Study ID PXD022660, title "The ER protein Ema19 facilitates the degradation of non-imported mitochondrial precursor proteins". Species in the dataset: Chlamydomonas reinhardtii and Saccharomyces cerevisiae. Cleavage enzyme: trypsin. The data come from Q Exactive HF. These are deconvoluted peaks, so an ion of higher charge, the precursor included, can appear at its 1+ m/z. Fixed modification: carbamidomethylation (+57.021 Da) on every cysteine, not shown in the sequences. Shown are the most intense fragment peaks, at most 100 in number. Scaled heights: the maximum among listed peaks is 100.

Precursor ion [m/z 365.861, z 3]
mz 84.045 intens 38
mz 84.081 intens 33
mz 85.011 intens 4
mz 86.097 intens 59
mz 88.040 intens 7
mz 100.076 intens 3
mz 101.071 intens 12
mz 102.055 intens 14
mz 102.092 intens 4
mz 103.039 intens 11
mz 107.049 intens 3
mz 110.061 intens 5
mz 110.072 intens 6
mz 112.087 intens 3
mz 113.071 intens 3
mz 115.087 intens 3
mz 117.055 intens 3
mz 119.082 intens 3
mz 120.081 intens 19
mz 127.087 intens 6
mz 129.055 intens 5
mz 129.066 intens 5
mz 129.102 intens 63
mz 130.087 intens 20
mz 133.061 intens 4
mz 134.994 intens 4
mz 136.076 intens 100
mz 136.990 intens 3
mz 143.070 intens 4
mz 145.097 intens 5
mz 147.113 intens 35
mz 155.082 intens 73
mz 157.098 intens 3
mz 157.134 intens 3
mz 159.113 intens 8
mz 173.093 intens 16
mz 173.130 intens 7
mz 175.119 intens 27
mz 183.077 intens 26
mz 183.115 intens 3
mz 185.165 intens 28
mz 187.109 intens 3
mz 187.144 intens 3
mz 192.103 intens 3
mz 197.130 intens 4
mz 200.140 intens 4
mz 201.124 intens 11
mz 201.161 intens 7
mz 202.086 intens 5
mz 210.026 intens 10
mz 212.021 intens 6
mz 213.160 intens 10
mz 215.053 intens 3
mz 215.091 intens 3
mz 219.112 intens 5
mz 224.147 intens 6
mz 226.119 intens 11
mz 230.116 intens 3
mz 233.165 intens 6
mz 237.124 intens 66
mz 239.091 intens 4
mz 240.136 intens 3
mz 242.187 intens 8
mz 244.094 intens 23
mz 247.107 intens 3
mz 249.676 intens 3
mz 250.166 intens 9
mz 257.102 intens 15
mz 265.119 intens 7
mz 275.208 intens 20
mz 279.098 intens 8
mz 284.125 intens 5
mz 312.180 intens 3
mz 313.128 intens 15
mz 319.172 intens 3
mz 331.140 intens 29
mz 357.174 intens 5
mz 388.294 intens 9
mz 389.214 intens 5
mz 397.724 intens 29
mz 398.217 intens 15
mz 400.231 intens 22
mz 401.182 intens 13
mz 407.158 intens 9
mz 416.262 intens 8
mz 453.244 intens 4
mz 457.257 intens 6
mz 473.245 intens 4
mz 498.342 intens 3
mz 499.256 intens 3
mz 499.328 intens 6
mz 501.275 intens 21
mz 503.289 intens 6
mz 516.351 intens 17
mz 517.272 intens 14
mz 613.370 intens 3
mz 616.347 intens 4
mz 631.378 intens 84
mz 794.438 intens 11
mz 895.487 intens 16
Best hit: EATYDQIKK
Confidence in the match: 99%
Calculated mass: 1094.5608 Da
Fragment assignments: y1 at 147.113 | y2 at 275.208 | y3 at 388.294 | y4 at 516.351 | y5 at 631.378 | y6 at 794.438 | y6 2+ at 397.724 | y7 at 895.487 | y1-H2O at 129.102 | y1-NH3 at 130.087 | y4-H2O at 498.342 | y4-NH3 at 499.328 | y4-NH3 2+ at 250.166 | y5-H2O at 613.370 | y6-NH3 2+ at 389.214 | b2-H2O at 183.077 | b3-H2O at 284.125 | a1 at 102.055 | a2 at 173.093 | int(YDQ) at 407.158 | immonium E-H2O at 84.045 | immonium K-NH3 at 84.081 | immonium L/I at 86.097 | immonium D at 88.040 | immonium Q at 101.071 | immonium Y at 136.076